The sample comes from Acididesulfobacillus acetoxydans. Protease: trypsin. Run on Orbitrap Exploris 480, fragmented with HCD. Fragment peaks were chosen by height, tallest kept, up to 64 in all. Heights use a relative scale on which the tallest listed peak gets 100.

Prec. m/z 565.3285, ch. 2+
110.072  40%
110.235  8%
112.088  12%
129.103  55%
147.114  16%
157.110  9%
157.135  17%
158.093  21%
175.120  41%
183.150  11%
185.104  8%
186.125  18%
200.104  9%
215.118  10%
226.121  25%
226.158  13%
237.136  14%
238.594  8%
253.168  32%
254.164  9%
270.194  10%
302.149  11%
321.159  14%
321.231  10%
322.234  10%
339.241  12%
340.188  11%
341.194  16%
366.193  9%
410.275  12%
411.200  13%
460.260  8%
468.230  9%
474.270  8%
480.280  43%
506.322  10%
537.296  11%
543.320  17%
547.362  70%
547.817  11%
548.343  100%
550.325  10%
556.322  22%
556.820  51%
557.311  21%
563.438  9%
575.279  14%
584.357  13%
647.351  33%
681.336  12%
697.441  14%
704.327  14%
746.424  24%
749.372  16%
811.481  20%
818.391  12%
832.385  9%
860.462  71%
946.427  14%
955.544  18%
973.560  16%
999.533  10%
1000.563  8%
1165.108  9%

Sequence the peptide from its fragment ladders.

With m/z 565.3285 and charge 2+, the precursor has a neutral mass of 1128.642 Da.

The y ladder begins at 19.018 (water plus a proton) and is read from the C-terminus:
y1 175.120: +156.102 = R
y 647.351: +472.231 = residues left unassigned
y 746.424: +99.073 = V
y 860.462: +114.038 = N
MH+ - last y ion: 269.19 = a mass that would fit L/I + R

The b ions, taken from the N-terminus, build up from a proton (1.007):
b2 270.194: +269.187 = a mass that would fit L/I + R
b 584.357: +314.163 = a mass that would fit K + W
b 697.441: +113.084 = L/I
b 811.481: +114.040 = N
b 955.544: +144.063 = a mass that would fit G + S
Last b ion to whole peptide (MH+, less water): 156.10 = R

Joining the ladders at b 584.357 and y 647.351: 101.05 = T

These singly charged ions give only part of the sequence: <269.187>NVTLN<144.063>R. L = Leu or Ile.

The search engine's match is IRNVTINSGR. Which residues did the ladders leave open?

269.187 Da is IR, whose residues add up to 269.185.
144.063 Da is SG, whose residues add up to 144.053.
The peptide's calculated mass is 1128.636 Da.

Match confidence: very strong
Annotation: 860.462 is y8, 556.820 is precursor-NH3(2+), 175.120 is y1, 647.351 is y6, 253.168 is b2-NH3, 746.424 is y7, 556.322 is precursor-H2O(2+), 158.093 is y1-NH3, 811.481 is b7, 955.544 is b9, 697.441 is b6, 584.357 is b5, 112.088 is imm(R-NH3), 302.149 is y3-NH3, 270.194 is b2, 999.533 is y9-NH3, 215.118 is y2-NH3, 157.110 is y1-H2O
Looks chimeric with: ALNQEDGEVR, charge 2, m/z 565.78; its peaks: 575.279 is y5, 704.327 is y6, 832.385 is y7, 946.427 is y8